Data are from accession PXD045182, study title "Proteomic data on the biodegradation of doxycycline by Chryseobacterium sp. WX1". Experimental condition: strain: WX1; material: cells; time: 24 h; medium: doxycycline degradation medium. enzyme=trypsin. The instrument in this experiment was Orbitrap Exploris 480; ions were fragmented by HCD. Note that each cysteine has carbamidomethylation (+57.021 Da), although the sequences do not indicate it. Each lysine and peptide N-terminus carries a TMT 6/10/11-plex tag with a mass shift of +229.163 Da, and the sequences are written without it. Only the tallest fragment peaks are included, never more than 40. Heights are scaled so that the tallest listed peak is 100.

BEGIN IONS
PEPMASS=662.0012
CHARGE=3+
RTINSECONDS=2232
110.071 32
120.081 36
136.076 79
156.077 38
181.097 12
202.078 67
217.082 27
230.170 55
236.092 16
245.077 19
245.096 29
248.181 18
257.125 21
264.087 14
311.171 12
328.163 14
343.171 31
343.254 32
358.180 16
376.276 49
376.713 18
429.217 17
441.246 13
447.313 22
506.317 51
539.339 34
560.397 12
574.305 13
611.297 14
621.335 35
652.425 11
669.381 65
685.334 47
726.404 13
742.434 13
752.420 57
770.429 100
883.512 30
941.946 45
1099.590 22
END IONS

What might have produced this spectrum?
IYYTLTDEAPM(ox)LATH (prob. 98%)

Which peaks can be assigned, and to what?
| m/z | ion |
|---|---|
| 110.071 | immonium H |
| 136.076 | immonium Y |
| 156.077 | y1 |
| 217.082 | internal TD |
| 230.170 | cleaved tag |
| 245.077 | internal DE |
| 245.096 | internal PM(ox) |
| 257.125 | y2 |
| 311.171 | y6-CH4SO++ |
| 328.163 | y3 |
| 343.171 | y6++ |
| 343.254 | b1 |
| 358.180 | internal PM(ox)L |
| 429.217 | internal APM(ox)L |
| 441.246 | y4 |
| 506.317 | b2 |
| 621.335 | y6-CH4SO |
| 669.381 | b3 |
| 685.334 | y6 |
| 742.434 | a4 |
| 752.420 | b4-H2O |
| 770.429 | b4 |
| 883.512 | b5 |
| 1099.590 | b7 |

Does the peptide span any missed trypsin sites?
None.

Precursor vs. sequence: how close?
Calc. m/z 662.0027, error -2.2 ppm.

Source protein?
Isocitrate dehydrogenase [NADP] (EG352_06005, A0AAD1DVL9, Chryseobacterium indologenes), residues 7 to 21; the same sequence is also encoded elsewhere (other genes: 5).

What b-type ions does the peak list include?
b1, b2, b3, b4, b5 and b7.